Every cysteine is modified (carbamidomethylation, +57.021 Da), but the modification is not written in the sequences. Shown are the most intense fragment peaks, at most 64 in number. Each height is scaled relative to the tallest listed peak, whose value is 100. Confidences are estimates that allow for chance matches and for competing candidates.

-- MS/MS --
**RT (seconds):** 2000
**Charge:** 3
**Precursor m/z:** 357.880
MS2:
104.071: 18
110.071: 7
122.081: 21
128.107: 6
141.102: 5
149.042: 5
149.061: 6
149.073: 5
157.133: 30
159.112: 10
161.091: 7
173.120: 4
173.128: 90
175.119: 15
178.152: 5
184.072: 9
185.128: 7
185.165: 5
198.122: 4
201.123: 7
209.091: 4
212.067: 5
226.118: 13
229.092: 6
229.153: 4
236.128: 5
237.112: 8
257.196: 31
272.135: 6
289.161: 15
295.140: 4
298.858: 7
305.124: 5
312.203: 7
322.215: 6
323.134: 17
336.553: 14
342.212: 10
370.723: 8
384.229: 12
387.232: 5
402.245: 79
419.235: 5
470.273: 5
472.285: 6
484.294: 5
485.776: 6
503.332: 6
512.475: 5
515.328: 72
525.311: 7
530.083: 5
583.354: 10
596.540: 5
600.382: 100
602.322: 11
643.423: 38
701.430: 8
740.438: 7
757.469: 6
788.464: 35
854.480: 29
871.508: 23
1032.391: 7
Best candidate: SLNNKILNR [very strong]
PTMs: none
Elemental formula: C45H82N16O14
Theoretical neutral mass: 1070.6196 Da
Matched intensity: 44%
Bonds covered: 7 of 8
Source protein: RecQ-mediated genome instability protein 1 (RMI1, Q9H9A7)
Location: 437-445
Order not shown by the fragments: S1-L2
Fragment assignments: 175.12 y1; 289.16 y2; 402.25 y3; 515.33 y4; 643.42 y5; 322.22 y5^2; 757.47 y6; 871.51 y7; 201.12 b2; 272.14 y2-17; 740.44 y6-17; 370.72 y6-17^2; 854.48 y7-17; 173.13 a2; 229.09 int NN; 470.27 int LNNK
Probable co-eluting peptide: ALVSTPVRTK (3+), giving 185.13 b2; 503.33 y4; 600.38 y5; 701.43 y6; 788.46 y7

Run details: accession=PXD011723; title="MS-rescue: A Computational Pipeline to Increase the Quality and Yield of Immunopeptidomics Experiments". Sample from Homo sapiens. Recorded for this sample: strain: Jurkat; material: cells; health: T-cell acute lymphoblastic leukemia; treatment: lysis with sodium deoxycholate; dose: 0.25% (w/v); extract: HLA class I immunoprecipitation (W6/32); fraction: pooled odd fractions. The peptides were measured without protease digestion. For these measurements the instrument was Orbitrap Fusion Lumos.